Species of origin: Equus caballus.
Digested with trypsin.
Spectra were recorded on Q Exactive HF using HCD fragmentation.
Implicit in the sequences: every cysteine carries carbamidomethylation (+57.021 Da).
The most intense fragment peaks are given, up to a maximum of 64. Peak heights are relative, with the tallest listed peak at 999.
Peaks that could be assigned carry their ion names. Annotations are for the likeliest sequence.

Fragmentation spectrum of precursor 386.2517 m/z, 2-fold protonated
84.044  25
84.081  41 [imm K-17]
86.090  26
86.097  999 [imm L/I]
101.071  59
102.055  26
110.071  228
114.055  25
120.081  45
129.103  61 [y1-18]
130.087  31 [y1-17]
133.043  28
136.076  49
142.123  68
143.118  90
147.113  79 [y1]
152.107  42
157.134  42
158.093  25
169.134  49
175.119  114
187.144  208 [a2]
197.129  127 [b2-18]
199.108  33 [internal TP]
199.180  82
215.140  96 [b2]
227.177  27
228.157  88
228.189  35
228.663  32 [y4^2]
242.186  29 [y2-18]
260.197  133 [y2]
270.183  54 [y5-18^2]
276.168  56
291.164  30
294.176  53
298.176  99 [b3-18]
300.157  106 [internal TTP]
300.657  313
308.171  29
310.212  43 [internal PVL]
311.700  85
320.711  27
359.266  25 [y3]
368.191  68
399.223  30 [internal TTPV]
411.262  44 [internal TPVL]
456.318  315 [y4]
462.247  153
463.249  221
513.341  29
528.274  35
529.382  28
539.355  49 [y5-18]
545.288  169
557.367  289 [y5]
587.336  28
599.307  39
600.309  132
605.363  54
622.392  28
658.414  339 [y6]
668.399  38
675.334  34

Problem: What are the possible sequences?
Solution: LTTPVLK [very high, 99%]

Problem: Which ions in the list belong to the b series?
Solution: b2.

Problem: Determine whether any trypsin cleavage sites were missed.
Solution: Zero.